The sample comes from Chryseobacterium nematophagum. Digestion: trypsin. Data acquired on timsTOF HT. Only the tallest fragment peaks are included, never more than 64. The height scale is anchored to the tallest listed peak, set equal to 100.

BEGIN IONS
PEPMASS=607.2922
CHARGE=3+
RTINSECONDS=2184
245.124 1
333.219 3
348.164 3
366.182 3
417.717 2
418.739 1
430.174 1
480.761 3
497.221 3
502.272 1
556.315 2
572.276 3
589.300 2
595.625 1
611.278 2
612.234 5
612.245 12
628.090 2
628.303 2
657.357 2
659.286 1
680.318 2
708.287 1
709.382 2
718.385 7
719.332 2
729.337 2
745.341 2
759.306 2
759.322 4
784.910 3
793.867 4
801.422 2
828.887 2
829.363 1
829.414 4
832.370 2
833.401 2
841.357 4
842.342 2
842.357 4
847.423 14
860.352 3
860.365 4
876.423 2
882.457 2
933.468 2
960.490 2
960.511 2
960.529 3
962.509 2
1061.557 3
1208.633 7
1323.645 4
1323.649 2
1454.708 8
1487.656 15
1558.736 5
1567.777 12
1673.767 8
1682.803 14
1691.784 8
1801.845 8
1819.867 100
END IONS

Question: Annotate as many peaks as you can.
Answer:
m/z 333.219: y3
m/z 348.164: b3-H2O
m/z 366.182: b3
m/z 480.761: y8^2
m/z 497.221: b4
m/z 612.245: b5
m/z 718.385: y6
m/z 719.332: y12-NH3^2
m/z 759.306: b6
m/z 793.867: b13^2
m/z 829.414: y7-H2O
m/z 832.370: a7
m/z 833.401: y14-NH3^2
m/z 842.357: b7-H2O
m/z 847.423: y7
m/z 860.365: b7
m/z 960.511: y8
m/z 1061.557: y9
m/z 1208.633: y10
m/z 1323.649: y11
m/z 1454.708: y12
m/z 1487.656: b12
m/z 1567.777: y13
m/z 1673.767: b14
m/z 1682.803: y14
m/z 1819.867: precursor

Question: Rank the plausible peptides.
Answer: HDLMDFTIENRDVSK (0.99)

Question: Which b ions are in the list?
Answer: b3, b4, b5, b6, b7, b12, b13 and b14.

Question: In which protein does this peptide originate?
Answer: T9SS C-terminal target domain-containing protein (D1632_13320, A0A3M7L755), residues 45 to 59.